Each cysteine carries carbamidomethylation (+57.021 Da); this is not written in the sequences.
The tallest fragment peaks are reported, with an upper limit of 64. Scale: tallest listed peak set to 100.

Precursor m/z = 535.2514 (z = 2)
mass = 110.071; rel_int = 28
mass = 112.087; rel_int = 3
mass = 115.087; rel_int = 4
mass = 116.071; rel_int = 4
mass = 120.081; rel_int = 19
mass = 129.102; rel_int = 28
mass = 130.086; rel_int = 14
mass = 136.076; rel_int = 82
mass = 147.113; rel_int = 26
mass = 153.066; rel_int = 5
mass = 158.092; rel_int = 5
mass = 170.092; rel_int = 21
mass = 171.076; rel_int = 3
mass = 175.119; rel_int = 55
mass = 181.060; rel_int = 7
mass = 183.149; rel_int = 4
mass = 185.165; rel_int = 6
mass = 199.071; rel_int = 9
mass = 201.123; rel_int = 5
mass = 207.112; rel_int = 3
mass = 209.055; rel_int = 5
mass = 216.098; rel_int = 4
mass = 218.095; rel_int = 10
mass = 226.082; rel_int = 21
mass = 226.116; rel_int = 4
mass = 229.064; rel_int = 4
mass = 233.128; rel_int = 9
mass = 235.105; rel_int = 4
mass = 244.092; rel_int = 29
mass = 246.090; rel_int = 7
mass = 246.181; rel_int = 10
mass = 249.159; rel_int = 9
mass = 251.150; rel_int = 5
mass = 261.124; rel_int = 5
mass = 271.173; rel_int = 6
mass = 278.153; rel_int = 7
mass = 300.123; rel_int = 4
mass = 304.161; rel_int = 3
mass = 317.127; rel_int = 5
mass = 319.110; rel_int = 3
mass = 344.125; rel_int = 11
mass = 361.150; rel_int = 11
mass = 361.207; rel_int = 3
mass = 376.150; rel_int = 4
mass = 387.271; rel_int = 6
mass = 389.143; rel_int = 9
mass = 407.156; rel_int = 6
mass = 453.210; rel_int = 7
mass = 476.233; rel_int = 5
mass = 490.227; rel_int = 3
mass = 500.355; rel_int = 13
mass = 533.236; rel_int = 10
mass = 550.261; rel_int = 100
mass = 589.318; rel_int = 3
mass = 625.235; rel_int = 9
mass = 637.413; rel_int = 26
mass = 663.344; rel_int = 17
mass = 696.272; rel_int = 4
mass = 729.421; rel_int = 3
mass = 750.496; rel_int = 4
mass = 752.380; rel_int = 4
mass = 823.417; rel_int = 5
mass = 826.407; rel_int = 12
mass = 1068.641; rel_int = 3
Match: ENYLPYDR
Posterior probability: 0.98
Mods: none; Chemical formula: C48H68N12O16; Calculated mass: 1068.4876 Da; Error: +0.6 ppm; Explained intensity: 49%; Bond coverage: 5 of 7; Observed mass: 1068.488 Da; Order taken from the database: E1-N2, Y6-D7
Assignments:
m/z 112.087: Imm-R-NH3
m/z 136.076: Imm-Y
m/z 158.092: y1-NH3
m/z 175.119: y1
m/z 216.098: a2
m/z 226.082: b2-H2O
m/z 233.128: internal PY-CO
m/z 244.092: b2
m/z 261.124: internal PY
m/z 376.150: internal PYD
m/z 389.143: b3-H2O
m/z 407.156: b3
m/z 453.210: y3
m/z 533.236: y4-NH3
m/z 550.261: y4
m/z 663.344: y5
m/z 826.407: y6

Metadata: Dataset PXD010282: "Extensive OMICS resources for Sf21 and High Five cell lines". Organisms in this study: Spodoptera frugiperda and Trichoplusia ni. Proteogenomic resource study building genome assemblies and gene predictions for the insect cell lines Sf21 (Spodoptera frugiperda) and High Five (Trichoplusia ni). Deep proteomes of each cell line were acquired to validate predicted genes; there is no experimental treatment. The sample: strain: Sf21; material: cells; extract: tryptic peptides, high pH reversed-phase prefractionated; method: MaxQuant Andromeda peak list, HCD FTMS. The sample was digested using trypsin. Processing: isotope clusters collapsed and converted to charge 1; other peaks left as measured.